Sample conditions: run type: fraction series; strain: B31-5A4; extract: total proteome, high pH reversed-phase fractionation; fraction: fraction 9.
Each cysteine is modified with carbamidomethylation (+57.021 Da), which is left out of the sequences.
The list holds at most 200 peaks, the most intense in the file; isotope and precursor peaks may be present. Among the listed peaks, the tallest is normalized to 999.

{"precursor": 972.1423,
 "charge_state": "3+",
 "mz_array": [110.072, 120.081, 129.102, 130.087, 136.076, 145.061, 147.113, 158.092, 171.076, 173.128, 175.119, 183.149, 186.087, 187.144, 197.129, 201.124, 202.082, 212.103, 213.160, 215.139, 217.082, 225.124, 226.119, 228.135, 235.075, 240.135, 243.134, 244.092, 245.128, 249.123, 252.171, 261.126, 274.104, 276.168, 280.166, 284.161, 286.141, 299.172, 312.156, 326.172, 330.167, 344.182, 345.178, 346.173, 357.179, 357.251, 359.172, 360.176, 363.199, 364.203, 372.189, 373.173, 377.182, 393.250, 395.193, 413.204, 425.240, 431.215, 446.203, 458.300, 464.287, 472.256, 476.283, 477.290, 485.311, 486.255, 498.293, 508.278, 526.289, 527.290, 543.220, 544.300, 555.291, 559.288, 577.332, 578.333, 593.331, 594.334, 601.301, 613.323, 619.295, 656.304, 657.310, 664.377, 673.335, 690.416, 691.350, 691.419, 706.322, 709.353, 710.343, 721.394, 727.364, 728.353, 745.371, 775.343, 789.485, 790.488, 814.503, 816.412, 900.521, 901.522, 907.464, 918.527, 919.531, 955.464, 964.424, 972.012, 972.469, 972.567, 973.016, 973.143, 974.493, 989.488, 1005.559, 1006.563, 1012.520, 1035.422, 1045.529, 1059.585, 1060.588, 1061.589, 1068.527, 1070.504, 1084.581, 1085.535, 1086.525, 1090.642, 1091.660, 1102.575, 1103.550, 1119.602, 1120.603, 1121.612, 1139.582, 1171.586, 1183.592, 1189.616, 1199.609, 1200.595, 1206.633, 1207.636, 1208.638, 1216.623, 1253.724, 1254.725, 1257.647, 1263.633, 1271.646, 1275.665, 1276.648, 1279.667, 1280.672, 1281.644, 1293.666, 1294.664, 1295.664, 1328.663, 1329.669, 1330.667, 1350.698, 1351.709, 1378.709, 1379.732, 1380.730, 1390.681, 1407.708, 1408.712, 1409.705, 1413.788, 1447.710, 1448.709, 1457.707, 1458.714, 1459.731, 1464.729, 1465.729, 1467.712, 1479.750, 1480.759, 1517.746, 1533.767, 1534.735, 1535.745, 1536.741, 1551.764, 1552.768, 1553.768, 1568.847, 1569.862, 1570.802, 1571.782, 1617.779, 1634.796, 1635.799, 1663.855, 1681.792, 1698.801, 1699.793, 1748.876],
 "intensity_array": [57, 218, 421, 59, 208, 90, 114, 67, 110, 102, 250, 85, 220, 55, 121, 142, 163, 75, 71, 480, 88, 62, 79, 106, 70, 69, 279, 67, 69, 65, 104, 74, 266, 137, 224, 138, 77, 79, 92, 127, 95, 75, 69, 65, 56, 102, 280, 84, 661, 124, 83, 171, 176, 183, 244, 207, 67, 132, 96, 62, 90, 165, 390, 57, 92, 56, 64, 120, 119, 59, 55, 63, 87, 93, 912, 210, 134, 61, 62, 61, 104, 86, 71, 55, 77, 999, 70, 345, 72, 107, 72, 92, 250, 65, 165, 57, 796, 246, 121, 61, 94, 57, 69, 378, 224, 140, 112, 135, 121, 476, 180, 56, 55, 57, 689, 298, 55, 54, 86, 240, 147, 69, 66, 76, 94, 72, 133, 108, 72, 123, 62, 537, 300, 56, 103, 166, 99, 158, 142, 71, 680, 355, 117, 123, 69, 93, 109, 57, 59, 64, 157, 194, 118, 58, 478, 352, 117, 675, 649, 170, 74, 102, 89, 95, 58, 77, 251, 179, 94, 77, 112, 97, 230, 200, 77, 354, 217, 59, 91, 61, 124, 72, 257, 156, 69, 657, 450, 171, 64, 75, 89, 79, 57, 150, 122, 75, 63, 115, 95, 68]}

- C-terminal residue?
  That is arginine (R).

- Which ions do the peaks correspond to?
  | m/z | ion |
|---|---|
| 175.119 | y1 +R |
| 276.168 | y2 +T |
| 363.199 | y3 +S |
| 476.283 | y4 +L |
| 577.332 | y5 +T |
| 690.416 | y6 +L |
| 789.485 | y7 +V |
| 918.527 | y8 +E |
| 1005.559 | y9 +S |
| 1119.602 | y10 +N |
| 1206.633 | y11 +S |
| 1293.666 | y12 +S |
| 1407.708 | y13 +N |
| 1464.729 | y14 +G |
| 1551.764 | y15 +S |
| 1698.801 | y16 +M[Oxidation] |
| 1085.535 | y20²⁺ |
| 243.134 | b2 +EL |
| 344.182 | b3 +T |
| 431.215 | b4 +S |
| 544.300 | b5 +L |
| 745.371 | b7 +NS |
| 989.488 | b9 +PF |
| 1216.623 | b11 +NL |
| 158.092 | y1-NH3 |
| 346.173 | y3-NH3 |
| 280.166 | y5-H2O²⁺ |
| 900.521 | y8-H2O |
| 1102.575 | y10-NH3 |
| 1189.616 | y11-NH3 |
| 1275.665 | y12-H2O |
| 1276.648 | y12-NH3 |
| 1390.681 | y13-NH3 |
| 1447.710 | y14-NH3 |
| 1534.735 | y15-NH3 |
| 1634.796 | y16-CH4SO |
| 225.124 | b2-H2O |
| 326.172 | b3-H2O |
| 413.204 | b4-H2O |
| 526.289 | b5-H2O |
| 727.364 | b7-H2O |
| 728.353 | b7-NH3 |
| 215.139 | a2 |
| 1457.707 | prec²⁺ |
| 145.061 | SG internal |
| 173.128 | SL-CO internal |
| 201.124 | SL internal |
| 202.082 | NS internal |
| 213.160 | VL internal |
| 217.082 | SE internal |
| 228.135 | LN internal |
| 235.075 | M[Oxidation]S internal |
| 245.128 | PF internal |
| 261.126 | LM[Oxidation] internal |
| 359.172 | PFN internal |
| 446.203 | NSPF internal |
| 472.256 | PFNL internal |
| 619.295 | PFNLM[Oxidation] internal |
| 706.322 | PFNLM[Oxidation]S internal |
| 120.081 | imm(F) |
| 360.176 | PFN internal M+1 |
| 364.203 | y3 M+1 |
| 477.290 | y4 M+1 |
| 527.290 | b5-H2O M+1 |
| 578.333 | y5 M+1 |
| 691.419 | y6 M+1 |
| 790.488 | y7 M+1 |
| 901.522 | y8-H2O M+1 |
| 919.531 | y8 M+1 |
| 1006.563 | y9 M+1 |
| 1120.603 | y10 M+1 |
| 1121.612 | y10 M+2 |
| 1207.636 | y11 M+1 |
| 1208.638 | y11 M+2 |
| 1294.664 | y12 M+1 |
| 1295.664 | y12 M+2 |
| 1408.712 | y13 M+1 |
| 1409.705 | y13 M+2 |
| 1448.709 | y14-NH3 M+1 |
| 1465.729 | y14 M+1 |
| 1535.745 | y15-NH3 M+1 |
| 1536.741 | y15-NH3 M+2 |
| 1552.768 | y15 M+1 |
| 1553.768 | y15 M+2 |
| 1635.799 | y16-CH4SO M+1 |
| 1699.793 | y16 M+1 |

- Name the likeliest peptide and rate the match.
  ELTSLNSPFNLM[Oxidation]SGNSSNSEVLTLSTR
Match confidence: 0.99

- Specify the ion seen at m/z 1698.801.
  Peak m/z 1698.801 -> y16: the last 16 residues (MSGNSSNSEVLTLSTR), charge 1+.